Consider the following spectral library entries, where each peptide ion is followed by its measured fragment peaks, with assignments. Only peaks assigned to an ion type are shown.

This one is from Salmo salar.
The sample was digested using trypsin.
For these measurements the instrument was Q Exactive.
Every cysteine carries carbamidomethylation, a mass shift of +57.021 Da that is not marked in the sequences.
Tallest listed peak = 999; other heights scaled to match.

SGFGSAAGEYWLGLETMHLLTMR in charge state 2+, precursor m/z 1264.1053
#1 1949.94: 151 = y16
#2 1600.84: 452 = y13
#3 1414.76: 691 = y12
#4 1301.67: 999 = y11
#5 1131.55: 272 = y9
#6 1002.52: 293 = y8
#7 901.47: 72 = y7
#8 770.43: 238 = y6
#9 764.31: 88 = b9
#10 746.31: 183 = b9-H2O
#11 633.37: 61 = y5
#12 617.26: 53 = b8-H2O
#13 560.25: 77 = b7-H2O
#14 520.29: 161 = y4
#15 489.20: 68 = b6-H2O
#16 407.20: 180 = y3
#17 349.15: 65 = b4
#18 175.12: 93 = y1
#19 159.09: 71 = imm(W)
Confidence in the match: 0.99

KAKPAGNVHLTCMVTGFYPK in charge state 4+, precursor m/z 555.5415
#1 811.43: 111 = y7
#2 712.37: 734 = y6
#3 639.35: 440 = b12(2+)
#4 630.33: 220 = b12-H2O(2+)
#5 611.32: 206 = y5
#6 559.33: 181 = b11(2+)
#7 508.80: 85 = b10(2+)
#8 452.26: 216 = b9(2+)
#9 443.75: 100 = b9-NH3(2+)
#10 328.23: 84 = b3
#11 306.14: 211 = int TGF
#12 244.17: 999 = y2
#13 226.16: 213 = y2-H2O
#14 200.14: 83 = b2
Confidence in the match: 0.99

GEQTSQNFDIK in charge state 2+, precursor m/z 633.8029
#1 1063.51: 213 = y9-NH3
#2 1062.53: 51 = y9-H2O
#3 952.47: 670 = y8
#4 851.42: 791 = y7
#5 834.41: 54 = y7-NH3
#6 764.40: 168 = y6
#7 747.37: 258 = y6-NH3
#8 746.38: 66 = y6-H2O
#9 636.33: 460 = y5
#10 531.76: 205 = y9-H2O(2+)
#11 522.30: 324 = y4
#12 416.18: 86 = b4
#13 375.22: 410 = y3
#14 315.13: 193 = b3
#15 260.20: 999 = y2
#16 187.07: 660 = b2
#17 159.08: 661 = a2
Confidence in the match: 0.99

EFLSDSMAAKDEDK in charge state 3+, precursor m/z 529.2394
#1 1196.51: 53 = y11
#2 994.44: 287 = y9
#3 907.42: 232 = y8
#4 776.38: 999 = y7
#5 705.34: 657 = y6
#6 634.30: 234 = y5
#7 598.76: 501 = y11(2+)
#8 555.24: 202 = y10(2+)
#9 506.21: 446 = y4
#10 497.73: 367 = y9(2+)
#11 454.21: 168 = y8(2+)
#12 391.18: 155 = y3
#13 262.14: 367 = y2
#14 249.12: 678 = a2
Confidence in the match: 0.99

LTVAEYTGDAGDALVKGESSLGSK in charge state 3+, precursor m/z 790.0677
#1 1590.78: 127 = y17
#2 1418.74: 167 = y15
#3 1347.73: 238 = y14
#4 1175.66: 186 = y12
#5 1104.64: 218 = y11
#6 1027.99: 237 = y21(2+)
#7 991.55: 564 = y10
#8 892.47: 740 = y9
#9 846.43: 523 = y18(2+)
#10 795.90: 432 = y17(2+)
#11 764.38: 999 = y8
#12 709.88: 371 = y15(2+)
#13 578.31: 193 = y6
#14 496.27: 72 = y10(2+)
#15 491.28: 71 = y5
#16 404.25: 135 = y4
#17 300.16: 222 = int VAE
#18 296.20: 644 = b3-H2O
#19 291.17: 314 = y3
#20 272.16: 135 = int TVA
#21 197.13: 581 = b2-H2O
Confidence in the match: 0.99